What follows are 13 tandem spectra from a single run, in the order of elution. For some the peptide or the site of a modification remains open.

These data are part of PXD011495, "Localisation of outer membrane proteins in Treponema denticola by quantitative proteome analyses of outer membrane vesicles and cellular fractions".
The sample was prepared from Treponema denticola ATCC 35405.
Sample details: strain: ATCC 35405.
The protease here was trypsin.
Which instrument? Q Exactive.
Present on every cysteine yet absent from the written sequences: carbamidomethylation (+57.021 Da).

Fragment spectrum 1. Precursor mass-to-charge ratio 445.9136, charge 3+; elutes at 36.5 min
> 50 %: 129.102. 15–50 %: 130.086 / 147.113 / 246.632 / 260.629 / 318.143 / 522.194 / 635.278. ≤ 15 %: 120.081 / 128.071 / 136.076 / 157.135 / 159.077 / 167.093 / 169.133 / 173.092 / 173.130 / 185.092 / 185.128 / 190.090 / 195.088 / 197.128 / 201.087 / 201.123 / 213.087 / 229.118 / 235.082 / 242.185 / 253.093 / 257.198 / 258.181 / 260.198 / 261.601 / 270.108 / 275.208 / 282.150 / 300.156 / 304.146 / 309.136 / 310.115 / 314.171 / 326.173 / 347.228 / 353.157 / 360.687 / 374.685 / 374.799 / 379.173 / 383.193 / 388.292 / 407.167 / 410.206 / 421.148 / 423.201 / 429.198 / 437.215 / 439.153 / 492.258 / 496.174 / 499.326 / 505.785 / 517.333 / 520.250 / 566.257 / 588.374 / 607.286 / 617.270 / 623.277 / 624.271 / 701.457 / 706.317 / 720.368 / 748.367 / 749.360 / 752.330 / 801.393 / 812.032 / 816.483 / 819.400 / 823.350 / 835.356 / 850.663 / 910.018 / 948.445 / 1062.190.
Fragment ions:
  129.102 y1-H2O
  130.086 y1-NH3
  147.113 y1
  169.133 a2
  197.128 b2
  257.198 y2-H2O
  258.181 y2-NH3
  260.629 b5++
  275.208 y2
  300.156 internal DIA
  309.136 b6-H2O++
  310.115 internal GHD
  314.171 internal IAE
  318.143 b6++
  326.173 b3
  374.685 b7++
  383.193 b4
  388.292 y3
  410.206 b8++
  423.201 internal GHDI
  429.198 internal DIAE
  437.215 internal HDIA
  492.258 a5
  499.326 y4-H2O
  505.785 y9++
  517.333 y4
  520.250 b5
  588.374 y5
  607.286 a6
  617.270 b6-H2O
  635.278 b6
  701.457 y6
  720.368 a7
  748.367 b7
  801.393 b8-H2O
  816.483 y7
  819.400 b8
  948.445 b9
Leading candidate: (+26)-LGEGHDIAEIKK
Assignment confidence: 0.85
Error: -0.3 ppm
Share of listed intensity explained: 65%
Residues whose order the peaks leave open: L1-G2

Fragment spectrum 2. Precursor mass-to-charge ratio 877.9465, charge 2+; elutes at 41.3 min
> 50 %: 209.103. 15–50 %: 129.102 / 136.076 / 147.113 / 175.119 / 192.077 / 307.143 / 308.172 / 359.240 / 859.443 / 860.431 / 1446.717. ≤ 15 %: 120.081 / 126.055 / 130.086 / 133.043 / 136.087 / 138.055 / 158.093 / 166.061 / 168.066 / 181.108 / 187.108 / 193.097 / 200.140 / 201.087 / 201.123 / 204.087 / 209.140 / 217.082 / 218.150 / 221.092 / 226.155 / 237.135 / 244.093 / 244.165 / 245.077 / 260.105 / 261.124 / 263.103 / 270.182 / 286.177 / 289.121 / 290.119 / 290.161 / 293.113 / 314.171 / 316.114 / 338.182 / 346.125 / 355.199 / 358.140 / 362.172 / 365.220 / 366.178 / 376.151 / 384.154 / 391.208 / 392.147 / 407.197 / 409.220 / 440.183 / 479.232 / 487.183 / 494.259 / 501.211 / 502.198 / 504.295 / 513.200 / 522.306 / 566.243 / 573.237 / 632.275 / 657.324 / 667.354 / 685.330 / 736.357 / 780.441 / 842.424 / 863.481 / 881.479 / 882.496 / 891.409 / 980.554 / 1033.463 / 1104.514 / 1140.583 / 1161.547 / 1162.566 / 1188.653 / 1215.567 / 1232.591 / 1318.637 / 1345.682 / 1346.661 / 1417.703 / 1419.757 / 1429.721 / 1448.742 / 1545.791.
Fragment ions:
  129.102 y1-H2O
  130.086 y1-NH3
  133.043 imm C(cam)
  147.113 y1
  181.108 a2
  201.123 internal VT
  209.103 b2
  209.140 internal HV-CO
  237.135 internal HV
  260.105 internal CV
  286.177 internal TLA
  290.119 y2-NH3
  290.161 b3-H2O
  307.143 y2
  308.172 b3
  338.182 internal HVT
  391.208 b4-H2O
  409.220 b4
  504.295 b5-H2O
  522.306 b5
  566.243 y4
  863.481 b9
  891.409 y7
  1104.514 y9
  1161.547 y10
  1188.653 b12
  1215.567 y11-NH3
  1232.591 y11
  1345.682 y12
  1429.721 b14-H2O
  1446.717 y13
  1545.791 y14
Leading candidate: AHVTLAGGRPLDCVCK at M+1
Assignment confidence: 0.99
Share of listed intensity explained: 49%
Residues whose order the peaks leave open: A1-H2, G8-R9, P10-D12, C13-V14

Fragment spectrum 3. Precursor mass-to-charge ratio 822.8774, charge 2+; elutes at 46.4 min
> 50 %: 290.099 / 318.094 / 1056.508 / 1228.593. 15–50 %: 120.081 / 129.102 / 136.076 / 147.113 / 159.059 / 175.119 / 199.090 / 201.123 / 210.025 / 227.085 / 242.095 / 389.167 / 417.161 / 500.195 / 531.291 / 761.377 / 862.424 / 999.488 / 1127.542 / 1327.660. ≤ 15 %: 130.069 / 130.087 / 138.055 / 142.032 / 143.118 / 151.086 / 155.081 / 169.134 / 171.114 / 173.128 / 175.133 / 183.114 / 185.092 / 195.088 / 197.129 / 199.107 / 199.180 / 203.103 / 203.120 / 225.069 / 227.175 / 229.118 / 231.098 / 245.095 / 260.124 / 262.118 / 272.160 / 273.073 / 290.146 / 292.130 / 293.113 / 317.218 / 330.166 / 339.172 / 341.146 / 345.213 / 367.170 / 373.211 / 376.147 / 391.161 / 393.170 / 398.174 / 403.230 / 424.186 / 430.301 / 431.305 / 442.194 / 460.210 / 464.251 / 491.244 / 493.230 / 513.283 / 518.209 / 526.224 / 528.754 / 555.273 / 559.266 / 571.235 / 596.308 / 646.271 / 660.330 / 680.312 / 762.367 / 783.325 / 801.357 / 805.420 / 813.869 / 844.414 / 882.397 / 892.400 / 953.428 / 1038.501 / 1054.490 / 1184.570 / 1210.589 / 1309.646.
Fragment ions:
  159.059 a1
  173.128 internal VT-CO
  175.119 y1
  183.114 internal VT-H2O
  185.092 internal TT-H2O
  195.088 internal GH
  201.123 internal VT
  203.103 internal TT
  229.118 internal LD
  231.098 internal TE
  272.160 internal VTA
  290.099 a2
  290.146 y2
  318.094 b2
  367.170 internal TAGH
  389.167 a3
  403.230 y3
  417.161 b3
  491.244 y8-H2O++
  500.195 b4-H2O
  513.283 y4-H2O
  518.209 b4
  528.754 y9++
  531.291 y4
  555.273 y10-H2O++
  571.235 b5-H2O
  646.271 b6
  660.330 y5
  761.377 y6
  783.325 b7
  813.869 p-H2O++
  844.414 y7-H2O
  862.424 y7
  999.488 y8
  1038.501 y9-H2O
  1056.508 y9
  1127.542 y10
  1210.589 y11-H2O
  1228.593 y11
  1309.646 y12-H2O
  1327.660 y12
Leading candidate: (+26)-CMVTAGHTTEQLDR
Assignment confidence: 0.85
Error: +0.4 ppm
Share of listed intensity explained: 60%
Residues whose order the peaks leave open: C1-M2

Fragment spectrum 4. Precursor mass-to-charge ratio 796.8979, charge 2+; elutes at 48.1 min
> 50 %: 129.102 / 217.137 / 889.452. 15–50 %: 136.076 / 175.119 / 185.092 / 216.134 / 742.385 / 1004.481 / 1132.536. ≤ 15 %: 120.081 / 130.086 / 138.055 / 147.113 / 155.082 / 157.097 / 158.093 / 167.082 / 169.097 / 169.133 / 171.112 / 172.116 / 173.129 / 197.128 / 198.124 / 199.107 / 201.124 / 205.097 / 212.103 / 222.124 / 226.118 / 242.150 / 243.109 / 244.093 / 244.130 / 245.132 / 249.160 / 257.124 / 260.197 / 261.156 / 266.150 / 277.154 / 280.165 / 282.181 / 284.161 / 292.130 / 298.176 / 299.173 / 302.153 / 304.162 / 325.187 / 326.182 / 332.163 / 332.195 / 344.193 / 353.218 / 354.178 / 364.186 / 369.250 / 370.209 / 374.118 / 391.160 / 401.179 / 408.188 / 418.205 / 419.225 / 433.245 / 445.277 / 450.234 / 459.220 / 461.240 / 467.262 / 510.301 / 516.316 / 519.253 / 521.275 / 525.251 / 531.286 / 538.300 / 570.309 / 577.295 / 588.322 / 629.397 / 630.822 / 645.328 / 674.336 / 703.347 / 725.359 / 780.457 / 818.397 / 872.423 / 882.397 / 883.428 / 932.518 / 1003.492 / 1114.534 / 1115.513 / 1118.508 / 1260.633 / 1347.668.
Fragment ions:
  120.081 imm F
  158.093 y1-NH3
  175.119 y1
  217.137 a2
  245.132 b2
  304.162 y2
  325.187 internal PNI
  326.182 internal SKQ-H2O
  332.163 b3
  344.193 internal SKQ
  391.160 internal QDF
  401.179 y3-NH3
  418.205 y3
  459.220 internal SKQD
  519.253 internal KQDF
  531.286 y4
  570.309 b5-H2O
  588.322 b5
  630.822 y10++
  645.328 y5
  674.336 y11++
  703.347 b6
  725.359 y6-NH3
  742.385 y6
  872.423 y7-NH3
  889.452 y7
  1004.481 y8
  1114.534 y9-H2O
  1115.513 y9-NH3
  1132.536 y9
  1260.633 y10
  1347.668 y11
Leading candidate: MISKQDFPNINER at M+1
Assignment confidence: 0.99
Share of listed intensity explained: 38%
Residues whose order the peaks leave open: M1-I2

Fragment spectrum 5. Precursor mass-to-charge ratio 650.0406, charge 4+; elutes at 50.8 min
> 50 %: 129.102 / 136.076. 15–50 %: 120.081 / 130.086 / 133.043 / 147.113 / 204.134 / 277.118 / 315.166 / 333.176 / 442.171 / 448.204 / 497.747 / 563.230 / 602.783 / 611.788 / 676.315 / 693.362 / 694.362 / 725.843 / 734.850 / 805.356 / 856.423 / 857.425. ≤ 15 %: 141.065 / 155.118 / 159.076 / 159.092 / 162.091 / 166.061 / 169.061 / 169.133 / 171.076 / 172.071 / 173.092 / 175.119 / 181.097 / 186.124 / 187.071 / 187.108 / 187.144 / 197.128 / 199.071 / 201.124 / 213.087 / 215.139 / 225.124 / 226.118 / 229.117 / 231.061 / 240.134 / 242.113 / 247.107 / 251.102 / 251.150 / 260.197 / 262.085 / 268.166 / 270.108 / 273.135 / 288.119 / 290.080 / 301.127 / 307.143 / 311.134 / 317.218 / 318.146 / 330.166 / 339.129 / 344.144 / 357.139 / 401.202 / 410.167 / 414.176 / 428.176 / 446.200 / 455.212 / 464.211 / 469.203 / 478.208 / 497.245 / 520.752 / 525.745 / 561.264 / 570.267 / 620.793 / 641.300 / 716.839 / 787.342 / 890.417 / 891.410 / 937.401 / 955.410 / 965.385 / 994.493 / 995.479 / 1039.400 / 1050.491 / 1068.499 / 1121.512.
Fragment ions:
  129.102 y1-H2O
  130.086 y1-NH3
  133.043 imm C(cam)
  136.076 imm Y
  147.113 y1
  159.076 a2
  169.061 b2-H2O
  173.092 internal AT
  186.124 y2-H2O
  187.071 b2
  187.108 y2-NH3
  187.144 internal TI-CO
  197.128 internal TI-H2O
  201.124 internal ID-CO
  204.134 y2
  215.139 internal TI
  229.117 internal ID
  231.061 internal DD
  251.150 internal HI
  262.085 internal CE-CO
  270.108 b3-H2O
  288.119 b3
  290.080 internal CE
  315.166 y3-H2O
  330.166 internal TID
  333.176 y3
  344.144 internal LDD
  357.139 b4-H2O
  401.202 internal ATID
  428.176 b5-H2O
  448.204 y4
  469.203 b9-H2O++
  478.208 b9++
  525.745 b10-H2O++
  561.264 b11-H2O++
  563.230 y5
  570.267 b11++
  611.788 b12-H2O++
  620.793 b12++
  676.315 y6
  725.843 b14-H2O++
  734.850 b14++
  787.342 y7-H2O
  805.356 y7
  937.401 b9-H2O
  955.410 b9
  965.385 y8
  1050.491 b10-H2O
  1068.499 b10
  1121.512 b11-H2O
Leading candidate: EGTSAEKDHIATIDYCELDDEGK at M+1
Assignment confidence: 0.99
Share of listed intensity explained: 63%
Residues whose order the peaks leave open: E1-G2, S4-H9, I13-D14

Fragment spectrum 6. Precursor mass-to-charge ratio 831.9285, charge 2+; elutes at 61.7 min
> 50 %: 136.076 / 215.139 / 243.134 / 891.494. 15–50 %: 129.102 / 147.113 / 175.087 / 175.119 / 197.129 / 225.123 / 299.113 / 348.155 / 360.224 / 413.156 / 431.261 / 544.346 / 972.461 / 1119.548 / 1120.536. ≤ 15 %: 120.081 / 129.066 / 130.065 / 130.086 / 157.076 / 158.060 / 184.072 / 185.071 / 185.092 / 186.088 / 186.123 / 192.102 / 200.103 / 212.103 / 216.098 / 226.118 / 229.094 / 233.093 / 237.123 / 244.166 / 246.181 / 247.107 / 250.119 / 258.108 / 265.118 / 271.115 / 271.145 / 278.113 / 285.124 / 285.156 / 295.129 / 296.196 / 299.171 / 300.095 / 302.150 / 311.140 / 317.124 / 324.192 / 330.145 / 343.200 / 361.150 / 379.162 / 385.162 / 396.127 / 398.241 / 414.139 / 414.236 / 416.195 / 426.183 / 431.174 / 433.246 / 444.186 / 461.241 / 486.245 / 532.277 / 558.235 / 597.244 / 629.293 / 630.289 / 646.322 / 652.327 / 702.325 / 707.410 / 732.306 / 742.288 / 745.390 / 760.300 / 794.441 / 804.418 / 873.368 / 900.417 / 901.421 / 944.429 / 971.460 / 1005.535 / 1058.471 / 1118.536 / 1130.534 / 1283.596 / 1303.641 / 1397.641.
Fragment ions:
  129.102 y1-H2O
  130.086 y1-NH3
  136.076 imm Y
  147.113 y1
  185.092 internal PS
  186.088 internal AN
  212.103 internal NP
  215.139 a2
  225.123 b2-H2O
  229.094 internal NN
  243.134 b2
  246.181 y2
  285.156 internal ANV
  299.171 internal IAN
  302.150 internal VW(ox)
  317.124 internal W(ox)N
  324.192 b3-H2O
  330.145 internal PSY-H2O
  343.200 y3-NH3
  348.155 internal PSY
  360.224 y3
  398.241 internal IANV
  414.236 y4-NH3
  416.195 internal VW(ox)N
  431.261 y4
  461.241 internal PSYI
  532.277 internal PSYIA
  544.346 y5
  646.322 internal PSYIAN
  652.327 y11-H2O++
  707.410 y6
  794.441 y7
  891.494 y8
  1005.535 y9
  1303.641 b11
Leading candidate: ELVW(ox)NNPSYIANVK
Assignment confidence: 0.65

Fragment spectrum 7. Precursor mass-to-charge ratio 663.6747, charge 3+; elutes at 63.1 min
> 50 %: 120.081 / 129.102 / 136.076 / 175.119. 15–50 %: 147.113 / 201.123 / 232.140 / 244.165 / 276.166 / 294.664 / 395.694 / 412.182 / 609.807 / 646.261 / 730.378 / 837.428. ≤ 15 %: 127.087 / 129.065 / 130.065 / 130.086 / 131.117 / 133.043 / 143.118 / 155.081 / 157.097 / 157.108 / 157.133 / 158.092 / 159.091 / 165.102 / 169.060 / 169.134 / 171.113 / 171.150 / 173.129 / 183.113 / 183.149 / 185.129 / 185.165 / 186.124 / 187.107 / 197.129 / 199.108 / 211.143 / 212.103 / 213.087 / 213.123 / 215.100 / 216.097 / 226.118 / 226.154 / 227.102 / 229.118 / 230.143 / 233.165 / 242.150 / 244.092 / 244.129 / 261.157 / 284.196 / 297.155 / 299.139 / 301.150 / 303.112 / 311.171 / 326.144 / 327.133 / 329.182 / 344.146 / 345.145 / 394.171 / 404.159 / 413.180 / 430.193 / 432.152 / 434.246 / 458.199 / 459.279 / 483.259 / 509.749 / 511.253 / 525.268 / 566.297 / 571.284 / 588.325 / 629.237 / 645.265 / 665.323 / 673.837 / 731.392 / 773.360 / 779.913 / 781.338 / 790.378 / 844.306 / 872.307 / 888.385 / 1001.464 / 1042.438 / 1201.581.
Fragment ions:
  157.108 y1-H2O
  158.092 y1-NH3
  169.060 b2-H2O
  175.119 y1
  230.143 y4++
  294.664 y5++
  297.155 b3-H2O
  301.150 internal GKD
  311.171 internal LQS-H2O
  329.182 internal LQS
  395.694 y7++
  412.182 b4-H2O
  430.193 b4
  459.279 y4
  509.749 y9++
  511.253 b5-H2O
  588.325 y5
  609.807 y11++
  665.323 y12-NH3++
  673.837 y12++
  730.378 y13++
  773.360 y7-NH3
  779.913 y14++
  790.378 y7
  837.428 y15++
  888.385 y8-NH3
  1001.464 y9-NH3
  1201.581 y11-NH3
Leading candidate: EGKDVLQSLLDSDEGARR at M+1
Assignment confidence: 0.99
Share of listed intensity explained: 31%
Residues whose order the peaks leave open: E1-K3, S8-L9, L10-D11, S12-D13, G15-R17

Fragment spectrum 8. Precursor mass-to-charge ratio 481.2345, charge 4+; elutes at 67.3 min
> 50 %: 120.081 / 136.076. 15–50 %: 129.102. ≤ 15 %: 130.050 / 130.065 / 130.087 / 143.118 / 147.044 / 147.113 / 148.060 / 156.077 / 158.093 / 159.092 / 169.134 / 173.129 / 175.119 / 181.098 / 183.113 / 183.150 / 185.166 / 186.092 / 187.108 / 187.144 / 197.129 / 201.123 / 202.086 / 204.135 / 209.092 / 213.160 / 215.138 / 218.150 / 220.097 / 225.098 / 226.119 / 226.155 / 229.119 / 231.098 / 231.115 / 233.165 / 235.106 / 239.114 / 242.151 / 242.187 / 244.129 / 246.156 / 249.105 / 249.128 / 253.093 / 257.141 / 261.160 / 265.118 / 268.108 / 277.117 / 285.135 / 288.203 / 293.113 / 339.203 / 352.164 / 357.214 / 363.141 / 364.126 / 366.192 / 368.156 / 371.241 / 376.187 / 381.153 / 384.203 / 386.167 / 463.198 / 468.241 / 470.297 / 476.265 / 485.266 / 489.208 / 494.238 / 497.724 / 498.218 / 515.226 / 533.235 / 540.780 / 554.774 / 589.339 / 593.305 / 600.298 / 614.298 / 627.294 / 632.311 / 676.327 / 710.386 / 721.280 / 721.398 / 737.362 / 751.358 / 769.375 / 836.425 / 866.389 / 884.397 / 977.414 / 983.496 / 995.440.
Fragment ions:
  120.081 imm F
  130.050 y1-H2O
  136.076 imm Y
  148.060 y1
  201.123 internal ID-CO
  225.098 internal DH-CO
  229.119 internal ID
  231.098 y2-H2O
  233.165 internal FI-CO
  239.114 internal HT
  242.151 internal IQ
  242.187 internal KI
  244.129 internal DK
  249.105 y2
  253.093 internal DH
  257.141 internal FH-CO
  261.160 internal FI
  265.118 a2
  277.117 internal EF
  285.135 internal FH
  293.113 b2
  352.164 internal DHV
  357.214 internal IDK
  368.156 y3-H2O
  376.187 y6-H2O++
  381.153 internal QDH
  384.203 internal HVF
  386.167 y3
  470.297 internal IDKI
  494.238 internal IQDH
  497.724 y8-H2O++
  498.218 y8-NH3++
  515.226 y4-H2O
  533.235 y4
  614.298 y5-H2O
  632.311 y5
  676.327 y11-NH3++
  751.358 y6-H2O
  769.375 y6
  866.389 y7-H2O
  884.397 y7
  995.440 y8-NH3
Leading candidate: YEFIDKIQDHVFHTE at M+1
Assignment confidence: 0.98
Share of listed intensity explained: 60%
Residues whose order the peaks leave open: Y1-E2, F3-Q8

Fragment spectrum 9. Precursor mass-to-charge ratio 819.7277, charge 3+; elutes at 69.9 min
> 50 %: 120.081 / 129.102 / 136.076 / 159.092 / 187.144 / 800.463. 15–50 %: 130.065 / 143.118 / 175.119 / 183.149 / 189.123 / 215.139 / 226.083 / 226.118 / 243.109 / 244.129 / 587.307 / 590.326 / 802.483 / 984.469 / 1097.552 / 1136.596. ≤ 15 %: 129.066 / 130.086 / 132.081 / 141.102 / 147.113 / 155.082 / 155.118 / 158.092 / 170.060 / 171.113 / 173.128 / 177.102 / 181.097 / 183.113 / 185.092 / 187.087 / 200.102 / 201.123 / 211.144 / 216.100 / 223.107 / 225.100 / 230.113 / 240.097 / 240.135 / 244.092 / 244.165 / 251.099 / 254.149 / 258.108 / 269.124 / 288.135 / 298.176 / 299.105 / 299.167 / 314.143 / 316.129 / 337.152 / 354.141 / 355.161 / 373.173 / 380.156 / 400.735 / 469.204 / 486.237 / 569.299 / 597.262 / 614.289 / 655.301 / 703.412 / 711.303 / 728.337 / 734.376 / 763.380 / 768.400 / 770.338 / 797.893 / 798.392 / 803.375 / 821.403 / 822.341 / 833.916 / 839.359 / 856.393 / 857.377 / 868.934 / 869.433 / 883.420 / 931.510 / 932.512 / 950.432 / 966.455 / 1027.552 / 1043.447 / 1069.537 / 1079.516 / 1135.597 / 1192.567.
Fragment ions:
  120.081 imm F
  136.076 imm Y
  159.092 imm W
  171.113 y2-H2O
  187.144 a2
  189.123 y2
  215.139 b2
  355.161 internal DKE-H2O
  373.173 internal DKE
  569.299 b5-H2O
  587.307 b5
  734.376 b6
  821.403 b7
  883.420 b14-NH3++
  966.455 b8-H2O
  984.469 b8
  1097.552 b9
Leading candidate: TIDKEFSYIWEQNKDQNQAV at M+1
Assignment confidence: 0.40
Could also be: TIDKEFSYIWEQNKDQN(deam)QAV (0.25); TIDKEFSYIWEQN(deam)KDQNQAV (0.05)
The extra dalton could be deamidation or an isotope peak.

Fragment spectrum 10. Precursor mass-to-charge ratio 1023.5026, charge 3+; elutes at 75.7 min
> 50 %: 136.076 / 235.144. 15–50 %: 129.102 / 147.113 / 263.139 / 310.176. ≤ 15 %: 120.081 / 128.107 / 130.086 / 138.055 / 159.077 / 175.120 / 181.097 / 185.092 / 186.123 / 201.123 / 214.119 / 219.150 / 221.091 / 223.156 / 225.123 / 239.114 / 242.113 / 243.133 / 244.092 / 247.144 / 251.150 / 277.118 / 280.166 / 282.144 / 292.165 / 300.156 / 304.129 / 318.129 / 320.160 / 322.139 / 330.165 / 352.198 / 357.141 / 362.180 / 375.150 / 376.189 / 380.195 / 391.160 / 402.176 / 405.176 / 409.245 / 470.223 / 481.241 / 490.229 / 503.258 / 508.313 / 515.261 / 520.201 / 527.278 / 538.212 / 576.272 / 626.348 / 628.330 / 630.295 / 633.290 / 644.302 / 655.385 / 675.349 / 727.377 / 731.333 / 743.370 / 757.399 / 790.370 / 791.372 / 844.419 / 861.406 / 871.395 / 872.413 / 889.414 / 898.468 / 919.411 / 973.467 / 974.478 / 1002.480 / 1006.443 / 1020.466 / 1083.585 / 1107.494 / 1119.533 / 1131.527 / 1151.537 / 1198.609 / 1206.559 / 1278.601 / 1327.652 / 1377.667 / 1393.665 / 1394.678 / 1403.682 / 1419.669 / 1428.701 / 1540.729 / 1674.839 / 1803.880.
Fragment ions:
  120.081 imm F
  129.102 y1-H2O
  130.086 y1-NH3
  136.076 imm Y
  147.113 y1
  159.077 internal GT
  186.123 internal GK
  201.123 internal VT
  219.150 internal FV-CO
  221.091 internal YG
  223.156 internal HI-CO
  225.123 internal IE-H2O
  235.144 a2
  239.114 internal TH
  243.133 internal IE
  244.092 internal NE
  247.144 internal FV
  251.150 internal HI
  263.139 b2
  277.118 internal EF
  292.165 a3
  304.129 internal YGT-H2O
  310.176 y2
  318.129 internal TTD
  320.160 b3
  322.139 internal YGT
  330.165 internal TDL
  352.198 internal THI
  362.180 internal HIE-H2O
  375.150 internal GTTD
  376.189 internal EFV
  380.195 internal HIE
  391.160 internal NEF
  402.176 internal YTH
  409.245 y3
  481.241 internal THIE
  490.229 internal NEFV
  508.313 y4
  515.261 internal LYTH
  576.272 b10++
  655.385 y5
  898.468 y7
  1083.585 y9
  1151.537 b10
  1198.609 y10
  1327.652 y11
  1393.665 b12
  1394.678 y24-NH3++
  1428.701 y12
  1540.729 b13
  1674.839 y14
  1803.880 y15
Leading candidate: VYGTTDLYTHIEFVTEDGKNEFVVYK at M+1
Assignment confidence: 0.99
Share of listed intensity explained: 73%
Residues whose order the peaks leave open: V1-Y2, T4-H10, G18-K19, N20-E21

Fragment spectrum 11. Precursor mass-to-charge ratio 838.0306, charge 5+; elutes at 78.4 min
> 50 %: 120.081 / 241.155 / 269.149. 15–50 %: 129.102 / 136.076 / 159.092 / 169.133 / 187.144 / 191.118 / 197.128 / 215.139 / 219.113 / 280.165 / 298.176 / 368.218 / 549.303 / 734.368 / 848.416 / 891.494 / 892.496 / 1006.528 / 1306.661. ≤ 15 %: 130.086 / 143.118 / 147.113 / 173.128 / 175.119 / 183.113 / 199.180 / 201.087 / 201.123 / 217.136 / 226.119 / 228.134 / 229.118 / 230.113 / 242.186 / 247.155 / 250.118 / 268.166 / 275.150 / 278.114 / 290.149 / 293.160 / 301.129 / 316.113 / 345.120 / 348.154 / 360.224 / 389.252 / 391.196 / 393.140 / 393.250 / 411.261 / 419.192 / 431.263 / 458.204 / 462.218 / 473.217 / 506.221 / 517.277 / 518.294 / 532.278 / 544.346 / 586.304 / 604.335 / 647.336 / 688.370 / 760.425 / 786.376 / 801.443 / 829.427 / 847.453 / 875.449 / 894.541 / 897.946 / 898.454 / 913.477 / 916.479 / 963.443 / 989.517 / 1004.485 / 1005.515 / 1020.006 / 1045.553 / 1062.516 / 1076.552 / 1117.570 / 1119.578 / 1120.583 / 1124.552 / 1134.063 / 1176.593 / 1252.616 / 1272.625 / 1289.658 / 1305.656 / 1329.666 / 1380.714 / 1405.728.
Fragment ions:
  120.081 imm F
  129.102 y1-H2O
  130.086 y1-NH3
  136.076 imm Y
  147.113 y1
  191.118 a2
  219.113 b2
  280.165 internal PVT-H2O
  290.149 b3
  298.176 internal PVT
  316.113 internal DEA
  345.120 internal PSC
  348.154 internal FAE
  389.252 y3
  391.196 a4
  393.140 internal NYD
  411.261 internal IPVT
  419.192 b4
  458.204 internal PSCI
  473.217 internal KPSC
  506.221 internal LNYD
  518.294 y4
  532.278 b5
  647.336 y5
  734.368 y6
  847.453 y7
  897.946 y15++
  898.454 y15++ iso1
  1004.485 b9
  1020.006 y17++
  1076.552 y18++
  1117.570 b10
  1124.552 y9
  1134.063 y19++
  1252.616 y10
  1272.625 y21++
  1380.714 y11
Leading candidate: AFAELKPSCIPVTILNYDIMLDEAVKQNYISEENKK at M+2
Assignment confidence: 0.60
Could also be: AFAELKPSCIPVTILN(deam)YDIMLDEAVKQNYISEENKK at M+1 (0.35)
The extra dalton could be deamidation or an isotope peak.

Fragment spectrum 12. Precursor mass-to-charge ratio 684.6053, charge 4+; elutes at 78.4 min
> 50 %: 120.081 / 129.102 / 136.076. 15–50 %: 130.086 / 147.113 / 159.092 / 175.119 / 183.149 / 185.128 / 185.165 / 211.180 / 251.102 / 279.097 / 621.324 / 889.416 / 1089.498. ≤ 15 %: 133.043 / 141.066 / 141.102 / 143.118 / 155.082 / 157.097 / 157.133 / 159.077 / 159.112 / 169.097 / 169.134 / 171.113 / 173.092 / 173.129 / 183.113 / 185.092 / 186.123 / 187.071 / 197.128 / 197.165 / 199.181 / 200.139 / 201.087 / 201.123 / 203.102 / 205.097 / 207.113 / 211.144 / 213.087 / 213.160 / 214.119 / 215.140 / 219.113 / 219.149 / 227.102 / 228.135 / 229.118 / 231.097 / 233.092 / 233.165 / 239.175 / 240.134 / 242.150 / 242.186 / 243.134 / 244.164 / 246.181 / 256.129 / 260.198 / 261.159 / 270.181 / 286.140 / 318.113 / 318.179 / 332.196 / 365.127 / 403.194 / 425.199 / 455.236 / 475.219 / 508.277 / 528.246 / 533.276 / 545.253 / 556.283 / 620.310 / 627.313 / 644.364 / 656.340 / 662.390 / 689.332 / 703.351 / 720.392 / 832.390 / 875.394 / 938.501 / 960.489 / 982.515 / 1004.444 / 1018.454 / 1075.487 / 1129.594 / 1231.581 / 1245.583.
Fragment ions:
  120.081 imm F
  129.102 y1-H2O
  130.086 y1-NH3
  133.043 imm C(cam)
  136.076 imm Y
  147.113 y1
  159.092 imm W
  240.134 internal PAA
  242.186 b2
  260.198 y2
  365.127 internal CGF
  644.364 b6
  662.390 y6
  960.489 b9
Leading candidate: KIDSSLVCGFLVDSWDLHPAAYLK at M+1
Assignment confidence: 0.60
Could also be: LDYAWEYGADAAYIGLKNFSLRAK (0.10)
The fragments do not clearly separate these candidates.

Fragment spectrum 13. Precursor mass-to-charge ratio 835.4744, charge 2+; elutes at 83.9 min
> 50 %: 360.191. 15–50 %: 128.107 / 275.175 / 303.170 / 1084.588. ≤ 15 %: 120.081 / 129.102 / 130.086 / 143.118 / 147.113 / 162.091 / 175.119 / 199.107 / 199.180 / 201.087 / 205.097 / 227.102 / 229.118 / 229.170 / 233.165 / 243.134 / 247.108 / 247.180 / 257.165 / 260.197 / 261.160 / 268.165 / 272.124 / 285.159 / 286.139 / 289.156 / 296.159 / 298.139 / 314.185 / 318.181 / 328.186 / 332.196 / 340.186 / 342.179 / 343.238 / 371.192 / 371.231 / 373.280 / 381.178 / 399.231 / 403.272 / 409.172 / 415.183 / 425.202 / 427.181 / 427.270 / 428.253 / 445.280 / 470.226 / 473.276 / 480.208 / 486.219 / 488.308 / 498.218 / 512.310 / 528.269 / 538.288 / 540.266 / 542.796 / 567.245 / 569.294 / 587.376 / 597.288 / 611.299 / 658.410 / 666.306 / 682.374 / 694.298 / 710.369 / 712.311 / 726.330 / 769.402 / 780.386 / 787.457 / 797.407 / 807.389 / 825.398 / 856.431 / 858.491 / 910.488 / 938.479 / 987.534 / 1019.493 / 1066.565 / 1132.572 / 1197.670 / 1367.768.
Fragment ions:
  120.081 imm F
  128.107 a1
  129.102 y1-H2O
  130.086 y1-NH3
  147.113 y1
  199.107 internal PE-CO
  201.087 internal EA
  205.097 internal FG
  227.102 internal PE
  229.118 internal DL
  260.197 y2
  272.124 internal AEA
  275.175 a2
  285.159 b2-H2O
  286.139 internal AVD
  298.139 internal PEA
  303.170 b2
  318.181 internal FGI
  328.186 internal VDL
  332.196 a3
  340.186 internal LPE
  342.179 b3-H2O
  360.191 b3
  371.192 internal AEAV
  373.280 y3
  415.183 internal EAVD
  427.181 internal PEAE
  445.280 a4
  473.276 b4
  488.308 y4
  498.218 internal PEAEA
  542.796 y10++
  587.376 y5
  597.288 internal PEAEAV
  658.410 y6
  787.457 y7
  858.491 y8
  987.534 y9
  1084.588 y10
  1197.670 y11
  1367.768 y13
Leading candidate: (ac)-IFGILPEAEAVDLIK
Assignment confidence: 0.85
Error: +0.3 ppm
Share of listed intensity explained: 73%
Residues whose order the peaks leave open: I1-F2